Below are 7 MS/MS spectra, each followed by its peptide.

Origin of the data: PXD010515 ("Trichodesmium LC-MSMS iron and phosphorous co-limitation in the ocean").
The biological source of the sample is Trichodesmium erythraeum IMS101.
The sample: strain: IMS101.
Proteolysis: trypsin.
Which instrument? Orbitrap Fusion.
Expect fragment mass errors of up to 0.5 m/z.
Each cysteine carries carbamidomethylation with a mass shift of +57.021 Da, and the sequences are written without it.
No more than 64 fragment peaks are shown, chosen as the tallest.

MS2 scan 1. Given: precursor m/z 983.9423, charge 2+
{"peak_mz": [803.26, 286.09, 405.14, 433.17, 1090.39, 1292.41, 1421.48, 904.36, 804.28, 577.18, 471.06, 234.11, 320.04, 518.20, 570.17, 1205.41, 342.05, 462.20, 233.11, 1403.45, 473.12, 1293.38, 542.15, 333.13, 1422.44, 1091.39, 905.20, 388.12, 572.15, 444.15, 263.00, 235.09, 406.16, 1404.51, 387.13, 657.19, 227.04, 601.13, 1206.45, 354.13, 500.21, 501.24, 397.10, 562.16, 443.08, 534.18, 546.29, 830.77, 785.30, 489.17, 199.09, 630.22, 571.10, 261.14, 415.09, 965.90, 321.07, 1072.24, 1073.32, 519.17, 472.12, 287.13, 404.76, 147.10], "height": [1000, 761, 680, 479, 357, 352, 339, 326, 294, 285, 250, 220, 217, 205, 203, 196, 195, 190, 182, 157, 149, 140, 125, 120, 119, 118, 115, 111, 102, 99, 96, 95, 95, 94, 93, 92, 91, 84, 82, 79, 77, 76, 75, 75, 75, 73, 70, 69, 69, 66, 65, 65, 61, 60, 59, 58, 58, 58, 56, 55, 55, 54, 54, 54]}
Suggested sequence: LGDFIESDGETPEDEVSK, probability 99%
Matched intensity: 66%; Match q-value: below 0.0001; Protein match: RNA polymerase sigma factor SigA (sigA, Q10UV2)
Identified fragments:
803.26	y7+
286.09	b3+
405.14	a4+
433.17	b4+
1090.39	y10+
1292.41	y12+
1421.48	y13+
904.36	y8+
804.28	y7+ iso1
577.18	y5+
234.11	y2+
518.20	a5+
1205.41	y11+
462.20	y4+
1403.45	y13-H2O+
1293.38	y12+ iso1
333.13	y3+
1422.44	y13+ iso1
1091.39	y10+ iso1
905.20	y8+ iso1
444.15	y4-H2O+
657.19	b6-H2O+
1206.45	y11+ iso1
546.29	b5+
785.30	y7-H2O+
415.09	b4-H2O+
147.10	y1+

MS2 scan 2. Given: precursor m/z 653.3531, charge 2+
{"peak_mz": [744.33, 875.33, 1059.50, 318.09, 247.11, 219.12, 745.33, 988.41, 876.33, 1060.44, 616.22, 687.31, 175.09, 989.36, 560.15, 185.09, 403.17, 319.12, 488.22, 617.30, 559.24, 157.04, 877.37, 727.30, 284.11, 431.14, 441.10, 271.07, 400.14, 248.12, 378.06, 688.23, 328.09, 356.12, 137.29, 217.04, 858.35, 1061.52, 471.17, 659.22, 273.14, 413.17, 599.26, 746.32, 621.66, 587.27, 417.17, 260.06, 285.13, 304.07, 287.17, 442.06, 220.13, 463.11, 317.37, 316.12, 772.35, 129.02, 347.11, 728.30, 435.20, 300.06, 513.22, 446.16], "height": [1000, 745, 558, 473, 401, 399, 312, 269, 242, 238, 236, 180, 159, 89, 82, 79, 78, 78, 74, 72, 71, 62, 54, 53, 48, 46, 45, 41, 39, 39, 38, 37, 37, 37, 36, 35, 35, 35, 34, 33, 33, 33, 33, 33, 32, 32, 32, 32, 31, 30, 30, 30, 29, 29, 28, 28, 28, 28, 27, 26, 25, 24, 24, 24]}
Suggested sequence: FVALMGAGAALER, probability 99%
Matched intensity: 83%; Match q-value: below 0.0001; Protein match: Serine--tRNA ligase (serS, Q10YR2)
Identified fragments:
744.33	y8+
875.33	y9+
1059.50	y11+
318.09	b3+
247.11	b2+
219.12	a2+
745.33	y8+ iso1
988.41	y10+
876.33	y9+ iso1
1060.44	y11+ iso1
616.22	y6+
687.31	y7+
175.09	y1+
989.36	y10+ iso1
403.17	a4+
488.22	y4+
617.30	y6+ iso1
559.24	y5+
157.04	y1-H2O+
727.30	y8-NH3+
431.14	b4+
400.14	y3-NH3+
688.23	y7+ iso1
858.35	y9-NH3+
471.17	y4-NH3+
413.17	b4-H2O+
599.26	y6-NH3+
417.17	y3+
304.07	y2+
728.30	y8-NH3+ iso1
300.06	b3-H2O+

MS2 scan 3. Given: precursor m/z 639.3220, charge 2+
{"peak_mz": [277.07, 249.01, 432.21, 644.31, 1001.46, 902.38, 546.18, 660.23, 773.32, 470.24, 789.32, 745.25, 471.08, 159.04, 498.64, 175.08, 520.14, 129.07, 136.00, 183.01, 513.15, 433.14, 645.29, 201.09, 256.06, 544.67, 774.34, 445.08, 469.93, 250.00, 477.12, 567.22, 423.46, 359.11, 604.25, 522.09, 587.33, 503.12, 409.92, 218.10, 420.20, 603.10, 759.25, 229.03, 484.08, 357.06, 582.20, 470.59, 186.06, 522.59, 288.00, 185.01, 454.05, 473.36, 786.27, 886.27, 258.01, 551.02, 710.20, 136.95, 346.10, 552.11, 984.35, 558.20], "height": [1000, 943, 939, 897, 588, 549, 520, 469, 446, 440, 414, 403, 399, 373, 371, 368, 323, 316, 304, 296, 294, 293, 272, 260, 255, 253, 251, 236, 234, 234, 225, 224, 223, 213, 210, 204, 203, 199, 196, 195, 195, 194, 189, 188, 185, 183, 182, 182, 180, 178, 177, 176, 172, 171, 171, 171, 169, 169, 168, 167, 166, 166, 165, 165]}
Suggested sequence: FEVELNNPSTK, probability 99%
Matched intensity: 34%; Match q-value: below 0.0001
Identified fragments:
277.07	b2+
249.01	a2+
432.21	y4+
1001.46	y9+
902.38	y8+
546.18	y5+
660.23	y6+
773.32	y7+
129.07	y1-H2O+
433.14	y4+ iso1
774.34	y7+ iso1
477.12	a4+

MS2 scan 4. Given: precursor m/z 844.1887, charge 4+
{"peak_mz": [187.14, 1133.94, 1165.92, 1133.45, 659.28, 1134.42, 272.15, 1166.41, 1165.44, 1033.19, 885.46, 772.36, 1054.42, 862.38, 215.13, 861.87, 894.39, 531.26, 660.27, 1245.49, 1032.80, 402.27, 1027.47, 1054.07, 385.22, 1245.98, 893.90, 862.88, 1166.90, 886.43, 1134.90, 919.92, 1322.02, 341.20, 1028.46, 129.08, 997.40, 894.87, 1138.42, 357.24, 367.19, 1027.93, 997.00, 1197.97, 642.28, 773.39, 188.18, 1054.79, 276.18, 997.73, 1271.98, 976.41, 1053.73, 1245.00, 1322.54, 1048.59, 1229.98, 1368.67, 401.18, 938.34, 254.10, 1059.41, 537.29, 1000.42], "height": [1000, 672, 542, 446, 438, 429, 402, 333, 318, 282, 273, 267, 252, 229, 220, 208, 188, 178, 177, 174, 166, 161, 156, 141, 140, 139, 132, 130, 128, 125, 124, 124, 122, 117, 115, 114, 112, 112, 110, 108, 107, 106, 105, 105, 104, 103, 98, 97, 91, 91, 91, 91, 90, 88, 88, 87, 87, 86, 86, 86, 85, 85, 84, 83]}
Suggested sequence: TIGLLGLTFKPDTDDM[Oxidation]RDAPSLDLIQELNR, probability 90%
Matched intensity: 44%; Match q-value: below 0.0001; Protein match: UDP-glucose 6-dehydrogenase (Tery_2477, Q111Y8)
Identified fragments:
187.14	a2+
1165.92	y20++
659.28	y5+
272.15	b3+
885.46	y7+
772.36	y6+
215.13	b2+
894.39	y15++
531.26	y4+
660.27	y5+ iso1
402.27	y3+
1054.07	y28+++
385.22	b4+ or y3-NH3+
886.43	y7+ iso1
997.40	y26+++
357.24	a4+
367.19	b4-H2O+
642.28	y5-NH3+
773.39	y6+ iso1
1245.00	b23++
1368.67	y12+
254.10	b3-H2O+
1059.41	y18++
537.29	b6-H2O+

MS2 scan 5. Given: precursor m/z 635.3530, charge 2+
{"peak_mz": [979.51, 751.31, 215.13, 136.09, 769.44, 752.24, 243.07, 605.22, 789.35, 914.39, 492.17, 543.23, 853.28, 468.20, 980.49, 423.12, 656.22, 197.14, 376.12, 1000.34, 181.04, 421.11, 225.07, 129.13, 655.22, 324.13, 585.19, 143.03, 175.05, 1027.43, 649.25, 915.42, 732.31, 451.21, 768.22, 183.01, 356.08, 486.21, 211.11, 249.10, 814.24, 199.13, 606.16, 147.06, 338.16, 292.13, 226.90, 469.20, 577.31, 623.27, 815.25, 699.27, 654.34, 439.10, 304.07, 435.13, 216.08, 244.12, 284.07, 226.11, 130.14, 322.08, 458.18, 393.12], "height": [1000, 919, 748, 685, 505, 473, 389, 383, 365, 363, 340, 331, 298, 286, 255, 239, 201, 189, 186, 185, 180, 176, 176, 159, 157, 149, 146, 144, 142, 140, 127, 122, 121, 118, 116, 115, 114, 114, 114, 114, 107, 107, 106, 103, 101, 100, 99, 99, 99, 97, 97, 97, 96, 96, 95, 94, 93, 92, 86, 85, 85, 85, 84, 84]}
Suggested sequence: EIIYPWHALK, probability 99%
Matched intensity: 38%; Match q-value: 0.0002; Protein match: DUF4384 domain-containing protein (Tery_1104, Q116V5)
Identified fragments:
751.31	y6+
215.13	a2+
136.09	imm. Y
752.24	y6+ iso1
243.07	b2+
914.39	y7+
468.20	y4+
376.12	y6++
225.07	b2-H2O+
1027.43	y8+
915.42	y7+ iso1
451.21	y4-NH3+
356.08	b3+
147.06	y1+
338.16	b3-H2O+
469.20	y4+ iso1
654.34	y5+

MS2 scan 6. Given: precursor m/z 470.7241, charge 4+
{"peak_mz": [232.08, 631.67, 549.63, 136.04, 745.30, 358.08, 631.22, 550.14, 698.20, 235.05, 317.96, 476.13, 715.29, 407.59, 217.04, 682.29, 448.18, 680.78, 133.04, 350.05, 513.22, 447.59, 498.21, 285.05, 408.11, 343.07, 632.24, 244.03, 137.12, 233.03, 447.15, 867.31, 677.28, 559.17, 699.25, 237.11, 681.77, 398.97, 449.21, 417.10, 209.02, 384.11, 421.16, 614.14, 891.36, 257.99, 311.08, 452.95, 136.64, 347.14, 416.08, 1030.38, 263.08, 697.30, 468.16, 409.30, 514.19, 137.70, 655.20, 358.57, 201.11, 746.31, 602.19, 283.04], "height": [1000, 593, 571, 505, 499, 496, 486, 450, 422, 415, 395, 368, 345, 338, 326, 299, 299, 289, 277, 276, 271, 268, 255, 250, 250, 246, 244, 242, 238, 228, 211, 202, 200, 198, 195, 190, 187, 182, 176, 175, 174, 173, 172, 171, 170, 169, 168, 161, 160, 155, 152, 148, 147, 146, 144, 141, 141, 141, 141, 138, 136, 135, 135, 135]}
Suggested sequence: FDQEVYFHVPDRDGR, probability 99%
Matched intensity: 37%; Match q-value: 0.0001; Protein match: Vesicle-fusing ATPase (Tery_2337, Q112L7)
Identified fragments:
232.08	y2+
549.63	y9++
136.04	imm. Y
745.30	y12++
358.08	y6++
631.22	y10++
235.05	a2+
317.96	y8+++
476.13	y8++
715.29	y6+
407.59	y7++
867.31	y14++
347.14	y3+
263.08	b2+
697.30	y6-H2O+
602.19	b5-NH3+

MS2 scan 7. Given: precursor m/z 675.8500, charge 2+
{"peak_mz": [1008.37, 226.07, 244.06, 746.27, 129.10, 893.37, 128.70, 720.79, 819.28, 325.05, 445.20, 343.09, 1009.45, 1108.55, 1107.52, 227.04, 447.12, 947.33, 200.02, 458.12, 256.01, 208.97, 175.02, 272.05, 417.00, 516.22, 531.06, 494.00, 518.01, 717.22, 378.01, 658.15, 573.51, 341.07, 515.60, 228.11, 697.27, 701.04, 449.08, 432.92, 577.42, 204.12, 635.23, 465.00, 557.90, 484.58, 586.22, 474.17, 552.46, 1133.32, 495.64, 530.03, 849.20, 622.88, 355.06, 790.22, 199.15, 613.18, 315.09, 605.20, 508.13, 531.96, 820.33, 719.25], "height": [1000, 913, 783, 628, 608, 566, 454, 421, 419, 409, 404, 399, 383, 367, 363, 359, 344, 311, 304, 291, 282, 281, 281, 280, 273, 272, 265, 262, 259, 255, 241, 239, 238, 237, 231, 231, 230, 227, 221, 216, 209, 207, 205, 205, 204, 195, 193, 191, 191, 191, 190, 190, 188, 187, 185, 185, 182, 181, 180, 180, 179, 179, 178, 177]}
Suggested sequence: DKVDFDSVAQVK, probability 99%
Matched intensity: 40%; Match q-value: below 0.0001; Protein match: 4-alpha-glucanotransferase (Tery_1296, Q116E8)
Identified fragments:
1008.37	y9+
226.07	b2-H2O+
244.06	b2+
746.27	y7+
129.10	y1-H2O+
893.37	y8+
325.05	b3-H2O+
445.20	y4+
343.09	b3+
1009.45	y9+ iso1
1107.52	y10+
447.12	y8++
458.12	b4+
790.22	b7-NH3+
315.09	a3+
605.20	b5+